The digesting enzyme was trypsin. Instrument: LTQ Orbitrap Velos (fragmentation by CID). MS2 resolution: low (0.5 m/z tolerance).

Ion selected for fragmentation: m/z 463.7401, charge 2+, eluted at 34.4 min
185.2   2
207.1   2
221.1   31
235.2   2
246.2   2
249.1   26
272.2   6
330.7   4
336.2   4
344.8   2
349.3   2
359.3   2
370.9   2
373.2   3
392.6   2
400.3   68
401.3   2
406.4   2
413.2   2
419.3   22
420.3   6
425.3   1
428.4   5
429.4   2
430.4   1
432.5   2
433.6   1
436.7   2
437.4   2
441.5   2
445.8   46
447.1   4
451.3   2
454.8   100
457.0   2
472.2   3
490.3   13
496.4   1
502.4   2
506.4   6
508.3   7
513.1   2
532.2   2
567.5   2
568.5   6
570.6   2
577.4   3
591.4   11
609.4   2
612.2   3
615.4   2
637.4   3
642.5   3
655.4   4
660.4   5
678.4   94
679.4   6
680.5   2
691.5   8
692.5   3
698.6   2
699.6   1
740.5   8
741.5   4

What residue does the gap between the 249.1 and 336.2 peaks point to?
Observed 87.1, residue mass 87.0, matched to serine (S).

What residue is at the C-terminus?
Arginine [R].

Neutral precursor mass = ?
Evaluating 2 × (m/z − 1.00728) gives 925.466 Da.

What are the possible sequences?
  TFSTAFPR, probability 99%

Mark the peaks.
y2+ +PR at 272.2, y3+ +F at 419.3, y4+ +A at 490.3, y5+ +T at 591.4, y6+ +S at 678.4, b2+ +TF at 249.1, b3+ +S at 336.2, b4+ +T at 437.4, b5+ +A at 508.3, b6+ +F at 655.4, y6-H2O+ at 660.4, b6-H2O+ at 637.4, a2+ at 221.1, p-H2O++ at 454.8, y3+ isotope at 420.3, y6+ isotope at 679.4